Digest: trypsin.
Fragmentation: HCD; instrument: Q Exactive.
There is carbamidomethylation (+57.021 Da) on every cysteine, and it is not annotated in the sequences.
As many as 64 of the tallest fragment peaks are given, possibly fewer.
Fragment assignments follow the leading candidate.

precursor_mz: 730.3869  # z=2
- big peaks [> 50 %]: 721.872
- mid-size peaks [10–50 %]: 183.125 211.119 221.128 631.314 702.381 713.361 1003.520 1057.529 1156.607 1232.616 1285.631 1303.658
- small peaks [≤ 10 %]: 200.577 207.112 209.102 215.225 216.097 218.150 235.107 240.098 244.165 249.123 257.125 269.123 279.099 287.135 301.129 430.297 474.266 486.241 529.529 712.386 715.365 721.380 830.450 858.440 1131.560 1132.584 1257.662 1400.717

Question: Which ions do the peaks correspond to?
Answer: 474.27 [y4], 1003.52 [y9], 1131.56 [y10 +Q], 1232.62 [y11 +T], 1303.66 [y12 +A], 631.31 [b6], 858.44 [b8 +VQ], 1057.53 [b10 +QA], 1156.61 [b11 +V], 1285.63 [b12 +E], 287.14 [y2-NH3], 211.12 [b2-NH3], 713.36 [b7-NH3], 830.45 [a8], 721.38 [precursor-H2O++], 721.87 [precursor-NH3++], 216.10 [int QS], 257.13 [int QQ]

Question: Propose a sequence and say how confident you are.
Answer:
  RATQSSVQQAVER, 99%